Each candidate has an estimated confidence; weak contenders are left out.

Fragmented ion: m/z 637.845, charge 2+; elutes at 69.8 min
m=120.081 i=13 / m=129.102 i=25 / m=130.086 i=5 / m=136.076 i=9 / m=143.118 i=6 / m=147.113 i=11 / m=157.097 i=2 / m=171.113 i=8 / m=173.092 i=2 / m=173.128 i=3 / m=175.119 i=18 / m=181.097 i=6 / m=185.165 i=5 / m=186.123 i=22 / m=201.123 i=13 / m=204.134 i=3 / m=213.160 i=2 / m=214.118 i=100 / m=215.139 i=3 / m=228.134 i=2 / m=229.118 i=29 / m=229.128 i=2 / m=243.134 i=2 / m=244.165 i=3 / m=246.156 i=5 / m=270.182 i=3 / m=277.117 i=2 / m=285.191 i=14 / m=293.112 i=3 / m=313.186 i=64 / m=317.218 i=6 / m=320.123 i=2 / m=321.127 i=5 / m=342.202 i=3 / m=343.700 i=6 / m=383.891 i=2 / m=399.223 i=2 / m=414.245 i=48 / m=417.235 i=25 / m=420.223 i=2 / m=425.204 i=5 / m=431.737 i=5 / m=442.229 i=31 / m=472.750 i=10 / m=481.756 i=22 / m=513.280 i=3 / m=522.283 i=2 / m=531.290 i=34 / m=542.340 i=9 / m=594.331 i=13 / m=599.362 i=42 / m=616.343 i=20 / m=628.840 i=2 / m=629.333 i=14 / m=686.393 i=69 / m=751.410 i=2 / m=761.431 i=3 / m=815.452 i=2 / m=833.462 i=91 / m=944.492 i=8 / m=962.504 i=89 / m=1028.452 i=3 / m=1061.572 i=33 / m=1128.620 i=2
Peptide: [Carbamyl]-GIVEFSGKPAAR (85%)
Chemical formula: C56H91N17O17 | Intensity explained: 83% | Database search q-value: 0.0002 | Source protein: Non-POU domain-containing octamer-binding protein (NONO, Q15233) | Taxon: Homo sapiens | Residues whose order the peaks leave open: G1-I2, P9-A10
Fragment matches:
Imm-F	120.081
y1	175.119
internal-IV-28	185.165
a2	186.123
internal-VE-28	201.123
internal-IV	213.160
b2	214.118
internal-VE	229.118
y2-17	229.128
y2	246.156
internal-EF	277.117
a3	285.191
b3	313.186
internal-IVE	342.202
y7^2+	343.700
y4	414.245
y8^2+	417.235
internal-FSGK	420.223
b4	442.229
y9-18^2+	472.750
y9^2+	481.756
y10-18^2+	522.283
y10^2+	531.290
y5	542.340
y6	599.362
parent-18^2+	628.840
parent-17^2+	629.333
y7	686.393
y8-18	815.452
y8	833.462
y9-18	944.492
y9	962.504
y10	1061.572

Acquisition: Organism: Homo sapiens. Proteolytic enzyme: trypsin. Mass spectrometer Q Exactive, fragmentation HCD.